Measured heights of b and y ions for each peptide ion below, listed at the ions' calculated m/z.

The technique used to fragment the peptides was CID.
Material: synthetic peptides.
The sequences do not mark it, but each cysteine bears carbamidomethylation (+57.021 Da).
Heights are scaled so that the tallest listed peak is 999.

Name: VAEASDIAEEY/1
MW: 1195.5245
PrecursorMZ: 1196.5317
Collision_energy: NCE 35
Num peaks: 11
458.225 20 b5
573.251 50 b6
624.288 30 y5
686.336 280 b7
739.314 90 y6
757.373 180 b8
826.346 30 y7
886.415 430 b9
897.384 30 y8
1015.458 999 b10
1026.426 50 y9

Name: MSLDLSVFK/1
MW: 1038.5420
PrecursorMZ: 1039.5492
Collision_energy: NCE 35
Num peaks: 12
294.181 40 y2
393.250 190 y3
447.191 300 b4
480.282 759 y4
560.275 130 b5
593.366 999 y5
647.307 160 b6
708.393 250 y6
746.375 150 b7
821.477 170 y7
893.444 100 b8
908.509 80 y8

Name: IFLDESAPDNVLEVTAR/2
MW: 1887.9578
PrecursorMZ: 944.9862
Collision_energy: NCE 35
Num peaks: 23
347.204 50 y3
446.272 50 y4
489.271 30 b4
575.315 60 y5
618.313 30 b5
688.399 80 y6
705.345 30 b6
758.368 90 y14(2+)
776.383 210 b7
787.467 20 y7
814.910 60 y15(2+)
888.444 20 y16(2+)
901.510 40 y8
1016.537 10 y9
1113.590 999 y10
1184.627 190 y11
1201.573 40 b11
1271.659 140 y12
1314.658 20 b12
1400.702 30 y13
1443.700 20 b13
1515.729 30 y14
1542.769 40 b14

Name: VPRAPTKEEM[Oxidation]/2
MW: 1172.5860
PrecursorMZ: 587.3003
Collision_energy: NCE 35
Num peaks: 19
166.053 20 y1
295.096 70 y2
353.230 130 b3
375.735 60 b7(2+)
424.138 180 y3
440.256 270 b8(2+)
489.240 110 y8(2+)
504.777 999 b9(2+)
521.319 30 b5
537.766 440 y9(2+)
552.233 90 y4
622.367 110 b6
653.281 30 y5
750.334 779 y6
821.371 160 y7
879.505 370 b8
977.472 30 y8
1008.547 180 b9
1074.525 20 y9

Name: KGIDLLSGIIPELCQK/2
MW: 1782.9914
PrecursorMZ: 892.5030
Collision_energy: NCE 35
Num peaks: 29
299.208 10 b3
414.235 80 b4
435.202 70 y3
527.319 50 b5
548.286 140 y4
629.347 20 y11(2+)
640.403 160 b6
677.329 30 y5
727.435 120 b7
743.403 10 y13(2+)
774.381 999 y6
784.456 70 b8
799.945 10 y14(2+)
819.450 30 b15(2+)
828.455 30 y15(2+)
897.540 80 b9
1000.550 60 y8
1010.624 789 b10
1057.571 230 y9
1107.677 20 b11
1144.603 360 y10
1236.720 110 b12
1257.687 140 y11
1349.804 80 b13
1370.771 110 y12
1485.798 30 y13
1509.834 40 b14
1637.893 20 b15
1655.904 20 y15

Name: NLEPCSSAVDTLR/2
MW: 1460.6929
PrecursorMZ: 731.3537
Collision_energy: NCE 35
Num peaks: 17
228.134 90 b2
357.177 200 b3
389.251 20 y3
504.278 80 y4
553.269 390 y10(2+)
603.346 50 y5
614.260 20 b5
617.790 100 y11(2+)
674.383 50 y6
701.292 20 b6
761.415 40 y7
848.447 40 y8
958.430 30 b9
1008.478 10 y9
1073.457 20 b10
1105.531 999 y10
1234.573 80 y11

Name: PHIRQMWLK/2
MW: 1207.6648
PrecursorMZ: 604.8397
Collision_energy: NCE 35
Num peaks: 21
235.119 230 b2
260.197 160 y2
316.685 20 b5(2+)
348.203 30 b3
382.205 50 b6(2+)
431.242 20 y6(2+)
446.276 170 y3
475.245 749 b7(2+)
487.784 50 y7(2+)
504.304 110 b4
531.787 999 b8(2+)
556.313 500 y8(2+)
577.317 110 y4
632.363 60 b5
705.375 40 y5
763.403 270 b6
861.476 160 y6
949.482 529 b7
974.560 240 y7
1062.567 659 b8
1111.619 40 y8

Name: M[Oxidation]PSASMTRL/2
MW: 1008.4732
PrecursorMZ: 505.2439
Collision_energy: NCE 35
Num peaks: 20
245.095 410 b2
260.649 20 y4(2+)
288.203 90 y2
304.165 40 y5(2+)
332.127 80 b3
339.684 70 y6(2+)
383.200 30 y7(2+)
389.251 320 y3
403.165 70 b4
431.726 250 y8(2+)
439.697 999 b8(2+)
490.197 100 b5
520.291 170 y4
607.323 430 y5
621.237 30 b6
678.360 420 y6
722.285 10 b7
765.392 569 y7
862.445 100 y8
878.386 70 b8

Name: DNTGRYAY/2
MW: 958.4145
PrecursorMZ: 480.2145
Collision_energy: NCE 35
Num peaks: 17
182.081 659 y1
230.077 240 b2
253.118 80 y2
286.645 10 y4(2+)
331.125 130 b3
354.159 20 b6(2+)
365.680 70 y6(2+)
388.146 30 b4
389.678 210 b7(2+)
416.182 110 y3
422.701 50 y7(2+)
544.247 90 b5
572.283 60 y4
629.304 420 y5
707.311 100 b6
730.352 460 y6
778.348 999 b7

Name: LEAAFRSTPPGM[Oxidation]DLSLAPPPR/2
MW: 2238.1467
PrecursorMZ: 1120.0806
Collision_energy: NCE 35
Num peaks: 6
466.277 166 y4
850.515 999 y8
851.927 333 b16(2+)
999.017 666 y19(2+)
1389.647 500 b13
1773.884 166 b17

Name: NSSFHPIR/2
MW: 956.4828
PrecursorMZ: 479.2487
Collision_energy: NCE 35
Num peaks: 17
175.119 89 y1
202.082 196 b2
261.661 89 y4(2+)
288.203 18 y2
289.114 36 b3
335.651 71 b6(2+)
378.711 482 y6(2+)
385.256 999 y3
422.227 375 y7(2+)
436.183 18 b4
522.315 589 y4
573.242 500 b5
669.383 321 y5
670.294 161 b6
756.415 375 y6
783.378 107 b7
843.447 18 y7

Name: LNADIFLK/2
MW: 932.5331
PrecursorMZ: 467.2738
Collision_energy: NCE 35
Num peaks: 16
147.113 50 y1
228.134 380 b2
260.197 50 y2
260.678 30 y4(2+)
299.171 100 b3
353.710 10 y6(2+)
407.265 170 y3
410.732 30 y7(2+)
414.198 50 b4
520.349 180 y4
527.282 30 b5
635.376 260 y5
674.351 40 b6
706.413 999 y6
787.435 90 b7
820.456 210 y7

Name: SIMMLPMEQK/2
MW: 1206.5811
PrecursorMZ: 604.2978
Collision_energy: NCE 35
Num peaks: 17
201.123 90 b2
275.171 20 y2
332.164 140 b3
404.214 30 y3
463.204 130 b4
504.240 649 y8(2+)
535.254 20 y4
560.782 10 y9(2+)
576.288 599 b5
632.307 999 y5
673.341 10 b6
745.391 370 y6
804.382 30 b7
876.432 300 y7
933.424 40 b8
1007.472 430 y8
1061.483 60 b9

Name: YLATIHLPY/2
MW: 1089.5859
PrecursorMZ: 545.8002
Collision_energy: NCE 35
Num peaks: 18
182.081 30 y1
277.155 380 b2
279.134 170 y2
348.192 90 b3
392.218 70 y3
407.727 20 y7(2+)
449.239 40 b4
455.263 100 b8(2+)
464.269 20 y8(2+)
529.277 80 y4
562.324 10 b5
642.361 100 y5
699.382 60 b6
743.409 210 y6
812.466 180 b7
814.446 999 y7
909.519 50 b8
927.530 40 y8